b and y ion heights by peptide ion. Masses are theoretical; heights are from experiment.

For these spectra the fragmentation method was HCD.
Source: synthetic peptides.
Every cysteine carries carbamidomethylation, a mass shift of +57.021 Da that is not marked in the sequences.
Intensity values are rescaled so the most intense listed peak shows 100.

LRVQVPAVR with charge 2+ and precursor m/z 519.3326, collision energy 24
175.119 78 y1
270.192 15 b2
442.277 16 y4
596.388 20 b5
669.404 15 y6
768.473 88 y7
863.546 100 b8

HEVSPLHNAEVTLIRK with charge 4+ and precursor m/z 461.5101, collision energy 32
147.113 37 y1
208.653 4 y3^2+
227.108 4 b4^2+
265.195 7 y4^2+
267.109 19 b2
303.214 8 y2
315.719 12 y5^2+
366.177 8 b3
394.231 5 y10^3+
400.706 13 b7^2+
405.204 7 b11^3+
416.298 52 y3
438.886 4 b12^3+
453.209 19 b4
457.728 34 b8^2+
464.277 4 y12^3+
493.246 47 b9^2+
522.314 7 y9^2+
529.382 49 y4
557.767 100 b10^2+
566.309 4 b15^3+
590.844 11 y10^2+
607.302 24 b11^2+
630.430 43 y5
647.385 3 y11^2+
657.826 4 b12^2+
663.346 21 b6
695.912 4 y12^2+
729.498 8 y6
739.428 4 y13^2+
800.405 4 b7
858.541 3 y7
1043.621 4 y9
1114.528 3 b10

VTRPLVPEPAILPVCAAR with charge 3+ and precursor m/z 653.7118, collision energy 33
175.119 5 y1
201.123 1 b2
246.156 1 y2
317.193 1 y3
337.176 16 y6^2+
357.224 3 b3
382.245 2 b7^2+
393.718 3 y7^2+
446.766 3 b8^2+
477.224 8 y4
495.293 3 b9^2+
530.811 5 b10^2+
534.305 2 y10^2+
567.361 4 b5
576.292 5 y5
587.353 2 b11^2+
647.353 1 y12^2+
666.430 35 b6
673.345 100 y6
692.422 1 b13^2+
763.482 1 b7
786.429 23 y7
892.525 39 b8
899.513 12 y8
970.550 5 y9
1060.615 24 b10
1067.603 12 y10
1173.699 8 b11
1196.646 1 y11
1286.783 2 b12

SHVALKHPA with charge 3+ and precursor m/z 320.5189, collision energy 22
187.108 67 y2
225.098 34 b2
324.167 14 y3
368.229 12 y7^2+
387.224 100 b7^2+
395.204 16 b4
436.759 15 y8^2+
452.262 13 y4
508.288 9 b5
636.383 7 y6